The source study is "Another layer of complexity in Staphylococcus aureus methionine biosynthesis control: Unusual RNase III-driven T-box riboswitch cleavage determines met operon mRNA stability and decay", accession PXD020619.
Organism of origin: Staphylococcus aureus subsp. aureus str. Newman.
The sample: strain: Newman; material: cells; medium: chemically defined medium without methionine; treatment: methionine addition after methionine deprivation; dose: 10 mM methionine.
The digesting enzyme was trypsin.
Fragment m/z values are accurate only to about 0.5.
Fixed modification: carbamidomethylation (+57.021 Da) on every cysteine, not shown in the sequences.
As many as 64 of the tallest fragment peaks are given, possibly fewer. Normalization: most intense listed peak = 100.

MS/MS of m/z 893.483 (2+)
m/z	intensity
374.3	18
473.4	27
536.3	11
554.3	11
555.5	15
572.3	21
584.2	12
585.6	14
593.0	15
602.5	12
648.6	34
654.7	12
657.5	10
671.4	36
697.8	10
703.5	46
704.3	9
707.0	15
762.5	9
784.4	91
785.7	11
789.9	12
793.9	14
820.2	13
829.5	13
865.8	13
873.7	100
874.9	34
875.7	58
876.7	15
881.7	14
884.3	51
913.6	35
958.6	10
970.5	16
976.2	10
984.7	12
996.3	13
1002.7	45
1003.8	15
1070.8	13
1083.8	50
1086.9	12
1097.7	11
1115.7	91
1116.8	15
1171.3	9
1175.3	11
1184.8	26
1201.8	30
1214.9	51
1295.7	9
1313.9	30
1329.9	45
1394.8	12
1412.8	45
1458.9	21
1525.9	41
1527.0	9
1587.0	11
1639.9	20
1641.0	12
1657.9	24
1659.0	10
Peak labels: y(8) (873.7), y(10) (1115.7), b(7) (784.4), parent-H2O 2+ (884.3), y(11) (1214.9), b(10) (1083.8), y(6) (703.5), b(13) (1412.8), y(12) (1329.9), y(9) (1002.7), b(14) (1525.9), b(6) (671.4), b(8) (913.6), b(12) (1313.9), y(4) (473.4), b(11) (1184.8), y(15) (1657.9), b(5) (572.3), y(13) (1458.9), b(15) (1639.9), y(3) (374.3), b(9) (970.5), b(11) 2+ (593.0), y(9) iso1 (1003.8), y(10) iso1 (1116.8), b(13) 2+ (707.0), b(5)-NH3 (555.5), y(14) 2+ (793.9), y(15) 2+ (829.5), y(5) (602.5), b(13)-H2O (1394.8), y(10)-H2O (1097.7), y(14) (1587.0), b(5)-H2O (554.3), y(15) iso1 (1659.0), y(6) iso1 (704.3), b(14) iso1 (1527.0), b(12)-H2O (1295.7)
Candidate: KAQEDVLEGLTEVLNK, probability 99%
Modified residues: none; Chemical formula: C77H132N20O28; Explained intensity: 73%; Cleavages seen: 15 of 15; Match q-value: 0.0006; Source protein: Catabolite control protein A (ccpA, P67655); Species: Staphylococcus aureus; Order not shown by the fragments: none